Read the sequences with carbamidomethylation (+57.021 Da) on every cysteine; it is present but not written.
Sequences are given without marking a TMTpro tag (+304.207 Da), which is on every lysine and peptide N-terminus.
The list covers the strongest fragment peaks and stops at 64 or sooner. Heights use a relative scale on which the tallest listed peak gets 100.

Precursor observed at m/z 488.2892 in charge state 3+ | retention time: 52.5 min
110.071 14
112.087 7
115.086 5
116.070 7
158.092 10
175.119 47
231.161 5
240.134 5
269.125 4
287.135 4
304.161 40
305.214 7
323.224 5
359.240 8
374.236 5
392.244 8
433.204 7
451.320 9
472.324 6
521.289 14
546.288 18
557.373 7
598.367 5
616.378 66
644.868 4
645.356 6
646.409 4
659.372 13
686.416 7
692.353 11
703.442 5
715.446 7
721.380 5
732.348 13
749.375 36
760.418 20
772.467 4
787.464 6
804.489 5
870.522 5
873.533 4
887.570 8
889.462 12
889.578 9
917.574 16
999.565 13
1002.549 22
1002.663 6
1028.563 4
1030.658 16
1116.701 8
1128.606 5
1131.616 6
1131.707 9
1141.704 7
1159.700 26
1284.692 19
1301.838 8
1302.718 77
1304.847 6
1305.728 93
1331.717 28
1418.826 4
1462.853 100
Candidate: RLETLLEER
How sure: 0.99
PTMs: only the fixed ones; Calculated monoisotopic mass: 1461.8476 Da; Precursor mass error: -1.2 ppm; Explained intensity: 44%; Backbone bonds with an ion: 8 of 8; Residues the ladder does not order: none
What each peak is:
110.071 14 none
112.087 7 imm R-NH3
115.086 5 none
116.070 7 none
158.092 10 y(1)-NH3
175.119 47 y(1)
231.161 5 b(1)(2+)
240.134 5 none
269.125 4 none
287.135 4 y(2)-NH3
304.161 40 y(2)
305.214 7 intact tag
323.224 5 none
359.240 8 none
374.236 5 none
392.244 8 none
433.204 7 y(3)
451.320 9 none
472.324 6 none
521.289 14 none
546.288 18 y(4)
557.373 7 b(2)-NH3
598.367 5 none
616.378 66 none
644.868 4 none
645.356 6 none
646.409 4 none
659.372 13 y(5)
686.416 7 b(3)-NH3
692.353 11 none
703.442 5 b(3)
715.446 7 none
721.380 5 none
732.348 13 none
749.375 36 none
760.418 20 y(6)
772.467 4 none
787.464 6 b(4)-NH3
804.489 5 b(4)
870.522 5 none
873.533 4 none
887.570 8 none
889.462 12 y(7)
889.578 9 a(5)
917.574 16 b(5)
999.565 13 none
1002.549 22 y(8)
1002.663 6 a(6)
1028.563 4 none
1030.658 16 b(6)
1116.701 8 none
1128.606 5 none
1131.616 6 none
1131.707 9 a(7)
1141.704 7 none
1159.700 26 b(7)
1284.692 19 none
1301.838 8 none
1302.718 77 none
1304.847 6 none
1305.728 93 none
1331.717 28 none
1418.826 4 none
1462.853 100 p

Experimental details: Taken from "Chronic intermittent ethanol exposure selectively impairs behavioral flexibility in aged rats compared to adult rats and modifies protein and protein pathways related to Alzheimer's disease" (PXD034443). The sample was prepared from Rattus norvegicus. The sample: material: hippocampus; time: aged (70 weeks old at start); tmt mix: ethanol gavage and water gavage rats; fraction: 24. The sample was digested using trypsin. MS/MS acquired on Q Exactive HF.